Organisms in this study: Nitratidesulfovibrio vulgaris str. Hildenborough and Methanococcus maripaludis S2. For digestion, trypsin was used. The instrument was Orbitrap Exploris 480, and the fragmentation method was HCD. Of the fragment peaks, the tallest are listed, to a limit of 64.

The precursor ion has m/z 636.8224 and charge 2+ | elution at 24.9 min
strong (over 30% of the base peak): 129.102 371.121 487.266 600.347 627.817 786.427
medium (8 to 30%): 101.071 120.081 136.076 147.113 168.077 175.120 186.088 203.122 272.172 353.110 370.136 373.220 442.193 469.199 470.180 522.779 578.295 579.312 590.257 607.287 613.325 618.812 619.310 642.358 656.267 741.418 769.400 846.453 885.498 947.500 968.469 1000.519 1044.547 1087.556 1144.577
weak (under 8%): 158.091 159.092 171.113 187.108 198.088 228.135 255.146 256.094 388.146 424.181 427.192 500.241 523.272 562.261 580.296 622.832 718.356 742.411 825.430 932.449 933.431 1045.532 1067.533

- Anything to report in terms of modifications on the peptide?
  No modification to report.

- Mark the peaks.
  - a1, 101.071
- a2, 158.091
- immonium W, 159.092
- b2-18, 168.077
- y1, 175.120
- b2, 186.088
- LN internal, 228.135
- y2-17, 255.146
- b3-17, 256.094
- y2, 272.172
- b4-18, 370.136
- b4-17, 371.121
- y3, 373.220
- b4, 388.146
- y4, 487.266
- y5, 600.347
- precursor-18^2, 627.817
- b6-17, 656.267
- y6-17, 769.400
- y6, 786.427
- y7, 885.498
- y8, 1000.519
- y9, 1087.556
- y10, 1144.577

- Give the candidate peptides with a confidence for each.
  QGSDVWLNTPR
Reliability: confident, 99%
Alternatives: none in contention
Another precursor seems to contribute: LREIPDEDVVKIMGHR [z=3] - y4 500.241, y5 613.325, y6 741.418, b8 968.469, b9 1067.533